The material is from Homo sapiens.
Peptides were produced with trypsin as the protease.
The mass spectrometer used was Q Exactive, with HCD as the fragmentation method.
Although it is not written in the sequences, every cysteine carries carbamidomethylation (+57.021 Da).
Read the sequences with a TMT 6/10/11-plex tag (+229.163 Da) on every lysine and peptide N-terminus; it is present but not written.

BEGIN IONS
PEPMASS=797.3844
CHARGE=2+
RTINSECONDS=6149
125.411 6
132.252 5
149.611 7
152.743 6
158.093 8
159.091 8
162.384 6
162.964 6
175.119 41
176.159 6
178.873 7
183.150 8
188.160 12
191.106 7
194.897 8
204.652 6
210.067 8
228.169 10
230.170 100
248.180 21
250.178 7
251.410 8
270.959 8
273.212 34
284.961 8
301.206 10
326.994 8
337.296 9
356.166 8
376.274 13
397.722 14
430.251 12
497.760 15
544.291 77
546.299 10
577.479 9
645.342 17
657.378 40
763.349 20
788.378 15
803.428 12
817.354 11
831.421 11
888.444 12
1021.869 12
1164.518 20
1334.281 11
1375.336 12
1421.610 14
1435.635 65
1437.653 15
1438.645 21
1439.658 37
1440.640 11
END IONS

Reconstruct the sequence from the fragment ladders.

At charge 2+, a precursor m/z of 797.3844 gives a neutral mass of 1592.754 Da.

With water plus a proton (19.018) as the starting point, the y ladder from the C-terminus reads:
y1 175.119: +156.101 = R
y(n) 546.299: +371.180 = an unread stretch
y(n) 763.349: +217.050 = possibly C(+57.02) + G (order not shown)
y(n) 1164.518: +401.169 = an unread stretch
From the last y ion to the intact peptide (MH+): 429.24 = possibly A + E, after taking off the terminal +229.16 (order not shown)

We read the b series from the N-terminus, starting from a proton (1.007):
b1 301.206: +300.199 = A with the terminal +229.16
b2 430.251: +129.045 = perhaps E
b3 544.291: +114.040 = N
b4 645.342: +101.051 = T
b5 831.421: +186.079 = W
b6 888.444: +57.023 = G

From b 888.444, y 546.299 and the neutral mass: 160.03 = C(+57.02)

From these steps alone: A[129.045 Da]NTWGC[371.180 Da]R.

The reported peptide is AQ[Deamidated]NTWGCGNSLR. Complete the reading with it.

Q[Deamidated] weighs 129.043, for the gap of 129.045.
GNSL weighs 371.180, for the gap of 371.180.
Total: 1592.757 Da calculated, 1592.754 Da from the precursor.

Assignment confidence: near certain
Ion assignments:
158.093: y1-NH3
159.091: immonium W
175.119: y1
230.170: whole tag
273.212: a1
301.206: b1
430.251: b2
544.291: b3
546.299: y5
645.342: b4
763.349: y7
788.378: parent-H2O^2
803.428: a5
831.421: b5
888.444: b6
1164.518: y10